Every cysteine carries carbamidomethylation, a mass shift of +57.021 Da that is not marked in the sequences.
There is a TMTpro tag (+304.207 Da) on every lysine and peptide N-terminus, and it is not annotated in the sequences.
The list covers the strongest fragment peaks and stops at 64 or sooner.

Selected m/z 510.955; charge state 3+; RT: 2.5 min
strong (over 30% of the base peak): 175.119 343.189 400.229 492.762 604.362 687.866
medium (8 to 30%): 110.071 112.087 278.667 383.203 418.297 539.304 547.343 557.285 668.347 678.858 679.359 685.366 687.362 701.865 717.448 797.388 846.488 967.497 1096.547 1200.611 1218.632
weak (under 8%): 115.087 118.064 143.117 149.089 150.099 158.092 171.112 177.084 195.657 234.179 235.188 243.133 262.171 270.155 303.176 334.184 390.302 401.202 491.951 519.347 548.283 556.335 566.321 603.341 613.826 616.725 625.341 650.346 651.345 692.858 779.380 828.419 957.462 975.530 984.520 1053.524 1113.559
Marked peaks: [(175.119, "y1+"), (303.176, "y2+"), (400.229, "y3+"), (556.335, "y4+"), (278.667, "y4++"), (685.366, "y5+"), (343.189, "y5++"), (984.520, "y8+"), (492.762, "y8++"), (1113.559, "y9+"), (557.285, "y9++"), (418.297, "b1+"), (547.343, "b2+"), (604.362, "b3+"), (717.448, "b4+"), (846.488, "b5+"), (975.530, "b6+"), (566.321, "b7++"), (158.092, "y1-NH3+"), (383.203, "y3-NH3+"), (539.304, "y4-NH3+"), (270.155, "y4-NH3++"), (668.347, "y5-NH3+"), (334.184, "y5-H2O++"), (797.388, "y6-NH3+"), (967.497, "y8-NH3+"), (1096.547, "y9-NH3+"), (548.283, "y9-H2O++"), (390.302, "a1+"), (519.347, "a2+"), (143.117, "internal GL-CO"), (171.112, "internal GL"), (243.133, "internal LE"), (112.087, "R-NH3 immonium")]
Proposed sequence: LEGLEERPQR
Confidence: almost certain, 99%
Backbone bonds with an ion: 9 of 9
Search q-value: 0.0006
Protein: Proteasome subunit alpha type-1 (PSMA1, P25786)

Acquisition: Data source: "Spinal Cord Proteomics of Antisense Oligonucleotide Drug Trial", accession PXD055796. This sample is of Homo sapiens origin. Sample details: run type: fraction series; material: spinal cord tissue; extract: high-pH reversed-phase peptide fraction; fraction: 54. Digestion protease: trypsin. The mass spectrometer used was Orbitrap Astral, with HCD as the fragmentation method.